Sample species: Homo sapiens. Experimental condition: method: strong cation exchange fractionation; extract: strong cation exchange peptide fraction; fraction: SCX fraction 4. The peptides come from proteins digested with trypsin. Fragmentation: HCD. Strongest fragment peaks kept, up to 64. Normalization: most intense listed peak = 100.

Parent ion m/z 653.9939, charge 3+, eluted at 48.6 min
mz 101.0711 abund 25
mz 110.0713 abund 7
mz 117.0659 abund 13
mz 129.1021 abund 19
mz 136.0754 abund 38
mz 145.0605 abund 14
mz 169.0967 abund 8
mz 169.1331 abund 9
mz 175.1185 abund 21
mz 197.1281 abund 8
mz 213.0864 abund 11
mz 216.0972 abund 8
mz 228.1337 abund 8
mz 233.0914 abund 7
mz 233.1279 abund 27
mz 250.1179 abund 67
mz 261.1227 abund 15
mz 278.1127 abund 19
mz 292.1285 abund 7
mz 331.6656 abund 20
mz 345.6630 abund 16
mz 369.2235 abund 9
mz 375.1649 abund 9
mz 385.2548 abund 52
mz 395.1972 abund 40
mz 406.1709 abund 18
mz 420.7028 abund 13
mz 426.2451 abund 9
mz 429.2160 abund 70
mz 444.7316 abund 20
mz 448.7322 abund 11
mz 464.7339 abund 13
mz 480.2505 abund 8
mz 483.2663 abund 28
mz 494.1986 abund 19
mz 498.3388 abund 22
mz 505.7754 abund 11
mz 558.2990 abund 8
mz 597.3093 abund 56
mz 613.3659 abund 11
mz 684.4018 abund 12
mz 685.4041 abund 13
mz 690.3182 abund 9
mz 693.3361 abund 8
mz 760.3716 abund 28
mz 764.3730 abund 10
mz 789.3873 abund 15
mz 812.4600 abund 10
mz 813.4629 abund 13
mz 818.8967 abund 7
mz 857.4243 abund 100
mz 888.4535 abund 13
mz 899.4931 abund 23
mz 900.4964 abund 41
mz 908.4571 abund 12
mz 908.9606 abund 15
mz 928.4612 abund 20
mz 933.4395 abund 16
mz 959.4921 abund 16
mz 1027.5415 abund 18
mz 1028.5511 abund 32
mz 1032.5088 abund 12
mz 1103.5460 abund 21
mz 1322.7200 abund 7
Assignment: GSPDGSHPVVVAPYNGGPPR
Posterior probability: 99%
PTMs: none; Formula: C86H130N26O27; Bond coverage: 11 of 19; From protein: Krueppel-like factor 4 (KLF4, O43474); Protein positions: 253-272; Residues the ladder does not order: G1-S2, P3-H7, P8-V10
Explained peaks: 175.1185 = y1; 369.2235 = y3; 426.2451 = y4; 483.2663 = y5; 597.3093 = y6; 760.3716 = y7; 857.4243 = y8; 429.2160 = y8 2+; 928.4612 = y9; 464.7339 = y9 2+; 1322.7200 = y13; 908.4571 = y18 2+; 145.0605 = b2; 933.4395 = b10; 1032.5088 = b11; 1103.5460 = b12; 420.7028 = y8-NH3 2+; 117.0659 = a2; 169.0967 = int(AP); 169.1331 = int(PV-CO); 197.1281 = int(PV); 213.0864 = int(PD); 233.1279 = int(PY-CO); 261.1227 = int(PY); 375.1649 = int(PYN); 494.1986 = int(PDGSH); 110.0713 = imm H; 136.0754 = imm Y; 908.9606 = y18 2+ 13C
Likely also present: NYQSQADIPIR (2+), giving 278.1127 = b2; 385.2548 = y3; 406.1709 = b3; 498.3388 = y4; 613.3659 = y5; 684.4018 = y6; 812.4600 = y7; 899.4931 = y8